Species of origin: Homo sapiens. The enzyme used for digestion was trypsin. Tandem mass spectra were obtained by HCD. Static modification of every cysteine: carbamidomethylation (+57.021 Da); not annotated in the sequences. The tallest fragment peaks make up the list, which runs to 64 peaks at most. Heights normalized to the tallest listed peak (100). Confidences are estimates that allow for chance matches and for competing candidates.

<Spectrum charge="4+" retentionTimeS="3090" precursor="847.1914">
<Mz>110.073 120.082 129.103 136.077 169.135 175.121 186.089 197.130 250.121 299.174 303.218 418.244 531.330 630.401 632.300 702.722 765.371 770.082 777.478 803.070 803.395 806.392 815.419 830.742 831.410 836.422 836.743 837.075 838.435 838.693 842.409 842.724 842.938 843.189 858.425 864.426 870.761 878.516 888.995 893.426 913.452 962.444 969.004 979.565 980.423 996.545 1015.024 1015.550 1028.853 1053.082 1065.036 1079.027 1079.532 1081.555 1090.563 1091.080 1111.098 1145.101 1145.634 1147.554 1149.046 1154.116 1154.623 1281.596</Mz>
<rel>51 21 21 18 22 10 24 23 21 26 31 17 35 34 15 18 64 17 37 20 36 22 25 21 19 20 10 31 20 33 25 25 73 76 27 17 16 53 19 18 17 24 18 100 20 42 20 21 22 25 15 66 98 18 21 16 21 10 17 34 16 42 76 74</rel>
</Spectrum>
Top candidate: NYARDSVSSVSDISQYRVEHLTTFVLDRK (secure)
Modified residues: none; Elemental formula: C147H233N43O49; Mass error: +8.9 ppm; Explained intensity: 64%; Bonds covered: 15 of 28; Protein: Epidermal growth factor receptor kinase substrate 8 (EPS8, Q12929); Protein positions: 50-78; Protein's organism: Homo sapiens; Precursor neutral mass: 3384.736 Da
Labelled peaks:
y2	303.218
y3	418.244
y4	531.330
y5	630.401
y6	777.478
y7	878.516
y8	979.565
y14++	888.995
y16++	996.545
y17++	1053.082
y19++	1154.116
b7	806.392
b8	893.426
b10	1079.532
b12	1281.596
b19++	1079.027
b20++	1147.554
b20+++	765.371
b21+++	803.070
b22+++	836.743
y1-H2O	129.103
y19-H2O++	1145.101
b9-H2O	962.444
b12-H2O++	632.300
a2	250.121
precursor-NH3++++	842.938
imm H	110.073
imm F	120.082
imm Y	136.077
precursor-NH3++++ 13C	843.189
y19++ 13C	1154.623